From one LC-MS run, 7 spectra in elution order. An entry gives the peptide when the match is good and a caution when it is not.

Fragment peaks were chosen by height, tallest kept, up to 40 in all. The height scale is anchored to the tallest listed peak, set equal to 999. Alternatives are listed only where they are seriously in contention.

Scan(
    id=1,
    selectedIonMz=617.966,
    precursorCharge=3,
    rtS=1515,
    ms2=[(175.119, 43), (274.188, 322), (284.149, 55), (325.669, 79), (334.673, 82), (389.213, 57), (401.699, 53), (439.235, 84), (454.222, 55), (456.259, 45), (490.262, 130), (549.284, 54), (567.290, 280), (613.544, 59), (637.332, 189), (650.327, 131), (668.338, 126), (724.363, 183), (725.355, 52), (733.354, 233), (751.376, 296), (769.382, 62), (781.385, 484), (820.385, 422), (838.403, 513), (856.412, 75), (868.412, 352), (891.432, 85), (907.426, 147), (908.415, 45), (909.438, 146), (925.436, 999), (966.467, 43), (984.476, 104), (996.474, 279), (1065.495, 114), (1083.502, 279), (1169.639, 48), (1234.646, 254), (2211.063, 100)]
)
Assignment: no confident match
Neutral mass: 1850.876 Da

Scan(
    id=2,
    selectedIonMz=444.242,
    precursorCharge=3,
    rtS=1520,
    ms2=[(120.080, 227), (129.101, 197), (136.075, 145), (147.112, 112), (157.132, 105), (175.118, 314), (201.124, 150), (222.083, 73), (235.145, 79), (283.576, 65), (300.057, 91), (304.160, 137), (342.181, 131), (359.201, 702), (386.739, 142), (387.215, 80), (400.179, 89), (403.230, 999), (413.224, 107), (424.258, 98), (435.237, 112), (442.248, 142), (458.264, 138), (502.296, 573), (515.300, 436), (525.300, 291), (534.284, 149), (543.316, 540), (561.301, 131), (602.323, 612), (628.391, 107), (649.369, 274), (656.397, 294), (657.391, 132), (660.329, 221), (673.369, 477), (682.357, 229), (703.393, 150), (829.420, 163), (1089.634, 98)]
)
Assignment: VKNEPNFVVER (prob. 90%)
Elemental formula: C59H95N17O18
Explained intensity: 31%
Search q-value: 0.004
Protein: Heterochromatin protein 1c (HP1c, Q9VCU6)
Neutral mass: 1329.704 Da
Ion assignments: y1 = 175.118; y2 = 304.160; y3 = 403.230; y4 = 502.296; y5 = 649.369; b6 = 682.357; b7 = 829.420; Imm-F = 120.080

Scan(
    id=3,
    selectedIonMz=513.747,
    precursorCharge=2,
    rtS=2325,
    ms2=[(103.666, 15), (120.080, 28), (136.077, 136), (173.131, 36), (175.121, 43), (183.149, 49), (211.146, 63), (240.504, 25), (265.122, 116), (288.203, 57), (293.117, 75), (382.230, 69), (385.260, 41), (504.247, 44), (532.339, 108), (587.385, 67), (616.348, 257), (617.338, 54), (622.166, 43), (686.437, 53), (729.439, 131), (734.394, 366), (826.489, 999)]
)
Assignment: YESDFPLR (prob. 80%)
Neutral mass: 1025.479 Da
Ion assignments: y1 = 175.121; y2 = 288.203; y3 = 385.260; y6 = 734.394; b2 = 293.117; a2 = 265.122; Imm-F = 120.080; Imm-Y = 136.077

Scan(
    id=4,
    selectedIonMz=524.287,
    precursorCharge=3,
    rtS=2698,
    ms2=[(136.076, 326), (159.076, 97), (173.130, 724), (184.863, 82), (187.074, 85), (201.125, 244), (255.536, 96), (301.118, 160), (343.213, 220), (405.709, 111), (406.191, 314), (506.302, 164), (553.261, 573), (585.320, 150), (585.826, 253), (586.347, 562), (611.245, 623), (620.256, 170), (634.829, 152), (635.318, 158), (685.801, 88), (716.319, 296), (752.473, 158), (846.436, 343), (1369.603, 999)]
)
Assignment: GENVVLLGEIDREK (prob. 55%)
Neutral mass: 1569.839 Da
Ion assignments: y7 = 846.436; y10(2+) = 586.347; b2 = 187.074; b3 = 301.118; a2 = 159.076

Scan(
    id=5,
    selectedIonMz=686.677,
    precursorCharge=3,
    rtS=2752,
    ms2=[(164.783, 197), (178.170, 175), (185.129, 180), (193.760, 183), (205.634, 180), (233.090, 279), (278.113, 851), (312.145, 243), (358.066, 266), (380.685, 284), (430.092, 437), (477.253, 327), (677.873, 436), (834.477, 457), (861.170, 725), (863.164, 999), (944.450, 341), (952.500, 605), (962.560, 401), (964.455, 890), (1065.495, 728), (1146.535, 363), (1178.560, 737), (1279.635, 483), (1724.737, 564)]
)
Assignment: no peptide assigned
Neutral mass: 2057.009 Da

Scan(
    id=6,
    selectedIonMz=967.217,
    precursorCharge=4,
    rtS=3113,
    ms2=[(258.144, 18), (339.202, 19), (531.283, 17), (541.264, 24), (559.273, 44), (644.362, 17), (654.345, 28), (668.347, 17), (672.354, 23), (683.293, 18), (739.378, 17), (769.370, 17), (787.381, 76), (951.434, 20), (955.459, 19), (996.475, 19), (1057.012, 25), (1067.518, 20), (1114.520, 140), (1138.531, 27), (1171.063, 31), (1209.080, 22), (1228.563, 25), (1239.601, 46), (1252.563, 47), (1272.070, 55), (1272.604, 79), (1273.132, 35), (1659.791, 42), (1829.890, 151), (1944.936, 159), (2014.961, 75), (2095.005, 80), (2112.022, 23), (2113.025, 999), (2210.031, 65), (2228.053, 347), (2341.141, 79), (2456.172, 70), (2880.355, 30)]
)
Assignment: unidentified
Neutral mass: 3864.839 Da

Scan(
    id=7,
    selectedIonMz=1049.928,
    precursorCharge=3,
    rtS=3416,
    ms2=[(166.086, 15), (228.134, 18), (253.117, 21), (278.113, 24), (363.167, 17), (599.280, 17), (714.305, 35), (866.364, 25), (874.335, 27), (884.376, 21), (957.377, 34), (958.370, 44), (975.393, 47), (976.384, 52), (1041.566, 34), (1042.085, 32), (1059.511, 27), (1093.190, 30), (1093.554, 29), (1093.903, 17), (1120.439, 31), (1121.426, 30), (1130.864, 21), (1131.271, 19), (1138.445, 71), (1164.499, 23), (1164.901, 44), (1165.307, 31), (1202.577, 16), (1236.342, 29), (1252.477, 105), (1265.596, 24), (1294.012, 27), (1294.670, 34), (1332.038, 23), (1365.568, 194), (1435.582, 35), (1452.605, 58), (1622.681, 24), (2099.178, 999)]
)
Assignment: no peptide assigned
Neutral mass: 3146.762 Da

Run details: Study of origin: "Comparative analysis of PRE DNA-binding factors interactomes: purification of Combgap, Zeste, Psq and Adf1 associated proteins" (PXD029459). The sample is from Drosophila melanogaster. Affinity purification coupled to mass spectrometry was used to identify proteins associated with four Polycomb Response Element DNA-binding factors (Combgap, Psq, Zeste and Adf1) in Drosophila. Nuclear extracts from S2 cells were immunoprecipitated with polyclonal antibodies against each factor or with non-immune rabbit IgG as a control, each in triplicate. S2 nuclear extract immunoprecipitated with antibody-coupled protein A Sepharose, SDS elution, TCA precipitation, SDC reduction/alkylation, trypsin digestion, SDB-RPS StageTip cleanup; nanoLC C18 reverse phase, Orbitrap Fusion Lumos, DDA with HCD. Sample details: strain: S2 cells; material: nuclear extract; extract: immunoprecipitation eluate. Digested with trypsin. The measurements were made on Orbitrap Fusion Lumos.